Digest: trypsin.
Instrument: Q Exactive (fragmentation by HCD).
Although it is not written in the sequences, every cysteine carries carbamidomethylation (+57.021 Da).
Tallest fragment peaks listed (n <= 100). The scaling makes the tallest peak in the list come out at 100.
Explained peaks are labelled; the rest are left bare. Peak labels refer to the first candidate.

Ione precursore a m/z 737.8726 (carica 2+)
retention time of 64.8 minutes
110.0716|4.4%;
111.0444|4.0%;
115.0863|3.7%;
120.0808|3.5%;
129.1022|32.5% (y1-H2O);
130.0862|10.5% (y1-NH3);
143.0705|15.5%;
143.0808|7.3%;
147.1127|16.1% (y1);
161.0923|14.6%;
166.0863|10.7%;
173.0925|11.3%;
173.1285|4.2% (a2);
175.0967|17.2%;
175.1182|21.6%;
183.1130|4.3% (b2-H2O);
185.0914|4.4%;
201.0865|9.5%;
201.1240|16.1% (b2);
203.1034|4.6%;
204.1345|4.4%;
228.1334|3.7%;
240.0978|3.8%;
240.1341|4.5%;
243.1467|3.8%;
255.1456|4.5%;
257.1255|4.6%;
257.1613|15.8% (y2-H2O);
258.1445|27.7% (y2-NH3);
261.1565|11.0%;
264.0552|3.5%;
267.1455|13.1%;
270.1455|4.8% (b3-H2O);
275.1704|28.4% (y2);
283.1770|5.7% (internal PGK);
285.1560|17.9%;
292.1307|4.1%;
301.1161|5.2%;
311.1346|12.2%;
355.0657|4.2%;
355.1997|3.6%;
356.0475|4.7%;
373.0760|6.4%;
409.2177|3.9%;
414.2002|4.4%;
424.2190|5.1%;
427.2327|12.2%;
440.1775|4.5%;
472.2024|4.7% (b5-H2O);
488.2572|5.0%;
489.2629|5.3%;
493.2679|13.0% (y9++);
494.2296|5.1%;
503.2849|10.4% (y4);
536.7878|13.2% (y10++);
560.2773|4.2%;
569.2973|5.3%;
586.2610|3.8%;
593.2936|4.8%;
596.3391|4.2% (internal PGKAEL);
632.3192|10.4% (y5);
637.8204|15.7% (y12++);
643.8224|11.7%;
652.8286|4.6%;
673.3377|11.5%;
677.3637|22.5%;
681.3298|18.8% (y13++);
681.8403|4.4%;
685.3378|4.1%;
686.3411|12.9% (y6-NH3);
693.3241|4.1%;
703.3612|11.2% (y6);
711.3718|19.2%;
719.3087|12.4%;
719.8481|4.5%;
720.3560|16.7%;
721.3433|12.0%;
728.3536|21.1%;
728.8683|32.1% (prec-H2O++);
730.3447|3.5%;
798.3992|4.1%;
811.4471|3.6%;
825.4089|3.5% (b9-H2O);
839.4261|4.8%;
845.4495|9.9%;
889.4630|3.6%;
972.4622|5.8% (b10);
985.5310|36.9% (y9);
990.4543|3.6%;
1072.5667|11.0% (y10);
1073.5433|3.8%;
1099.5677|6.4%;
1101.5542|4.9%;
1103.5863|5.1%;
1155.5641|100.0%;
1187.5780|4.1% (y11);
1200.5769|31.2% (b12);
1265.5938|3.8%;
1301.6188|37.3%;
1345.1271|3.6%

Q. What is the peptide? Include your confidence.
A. LSSDSPGKAELDQK, probability 0.99

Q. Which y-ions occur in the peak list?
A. y1, y2, y4, y5, y6, y9, y10, y11, y12 and y13.

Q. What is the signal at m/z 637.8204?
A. The peak at m/z 637.8204 is the ion y12++, which here means the last 12 residues (SDSPGKAELDQK), charge 2+.

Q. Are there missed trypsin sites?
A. Missed cleavage count: 1; located after K8.